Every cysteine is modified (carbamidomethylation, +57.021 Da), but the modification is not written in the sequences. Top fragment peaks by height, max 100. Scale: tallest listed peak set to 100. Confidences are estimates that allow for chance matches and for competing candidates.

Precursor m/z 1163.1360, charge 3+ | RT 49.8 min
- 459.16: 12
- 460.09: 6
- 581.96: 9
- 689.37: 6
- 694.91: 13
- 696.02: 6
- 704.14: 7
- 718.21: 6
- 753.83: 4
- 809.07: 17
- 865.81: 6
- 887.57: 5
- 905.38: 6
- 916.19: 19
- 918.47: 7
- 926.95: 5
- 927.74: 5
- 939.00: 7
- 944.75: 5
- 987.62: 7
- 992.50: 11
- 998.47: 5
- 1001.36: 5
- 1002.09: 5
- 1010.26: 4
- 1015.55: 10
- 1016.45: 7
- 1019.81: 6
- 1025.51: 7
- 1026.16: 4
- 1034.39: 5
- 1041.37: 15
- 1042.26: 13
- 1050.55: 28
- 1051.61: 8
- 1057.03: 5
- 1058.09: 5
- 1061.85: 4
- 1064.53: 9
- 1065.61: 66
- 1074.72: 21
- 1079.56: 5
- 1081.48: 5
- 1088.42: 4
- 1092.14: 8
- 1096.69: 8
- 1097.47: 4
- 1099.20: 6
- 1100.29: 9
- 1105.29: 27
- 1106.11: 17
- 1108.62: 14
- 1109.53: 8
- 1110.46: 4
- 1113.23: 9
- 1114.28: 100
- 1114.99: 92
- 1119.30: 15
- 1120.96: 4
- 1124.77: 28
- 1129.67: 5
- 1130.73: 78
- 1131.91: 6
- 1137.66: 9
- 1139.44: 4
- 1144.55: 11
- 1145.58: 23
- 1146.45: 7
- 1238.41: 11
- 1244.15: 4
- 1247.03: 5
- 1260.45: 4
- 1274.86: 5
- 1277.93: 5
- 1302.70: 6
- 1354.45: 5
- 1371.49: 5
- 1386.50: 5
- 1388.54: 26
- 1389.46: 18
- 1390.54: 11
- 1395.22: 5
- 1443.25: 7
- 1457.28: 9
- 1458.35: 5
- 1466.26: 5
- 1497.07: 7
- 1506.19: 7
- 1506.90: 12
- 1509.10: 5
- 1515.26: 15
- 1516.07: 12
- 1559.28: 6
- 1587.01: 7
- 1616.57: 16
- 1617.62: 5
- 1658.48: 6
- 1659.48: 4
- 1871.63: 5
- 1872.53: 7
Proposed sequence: AEDGTEDS[Phospho]EEEGKAETLGGNPEPCSETEPSQK
Confidence: 0.95
Alternative assignments: AEDGT[Phospho]EDSEEEGKAETLGGNPEPCSETEPSQK [0.05]
Positional isomers that this scan does not fully resolve.
Modified residues: phosphorylation on S8
Elemental formula: C135H212N37O67PS
Calculated monoisotopic mass: 3486.3778 Da
Explained intensity: 44%
Protein: Inactive tyrosine-protein kinase PEAK1 (Peak1, Q69Z38)
Measured neutral mass: 3486.386 Da
Peak annotations for the leading candidate:
| m/z | ion |
|---|---|
| 459.16 | y4 |
| 581.96 | y10++ |
| 689.37 | y6 |
| 694.91 | y12++ |
| 718.21 | b7 |
| 809.07 | y15++ |
| 905.38 | y8 |
| 1001.36 | b20-H3PO4++ |
| 1041.37 | b20-H2O++ |
| 1050.55 | b20++ |
| 1065.61 | y9 |
| 1108.62 | y21++ |
| 1114.28 | b22-H3PO4++ |
| 1130.73 | precursor-H3PO4+++ |
| 1144.55 | y10-H2O |
| 1371.49 | y12-NH3 |
| 1388.54 | y12 |
| 1389.46 | y12 M+1 |
| 1443.25 | y26++ |
| 1457.28 | b13 |
| 1458.35 | b13 M+1 |
| 1466.26 | b28-H3PO4++ |
| 1509.10 | y28-H3PO4++ |
| 1515.26 | b28++ |
| 1616.57 | y15 |
| 1617.62 | y15 M+1 |
| 1871.63 | b17 |
| 1872.53 | b17 M+1 |

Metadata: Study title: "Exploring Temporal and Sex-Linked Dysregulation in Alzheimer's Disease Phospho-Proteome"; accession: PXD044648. The sample material stems from Mus musculus. Sample details: material: hippocampus; time: 9 months of age; extract: TiO2-enriched phosphopeptides. Protease used: trypsin. Fragmentation: CID; instrument: LTQ Orbitrap Elite. Fragment masses are of low resolution, good to about 0.5 m/z.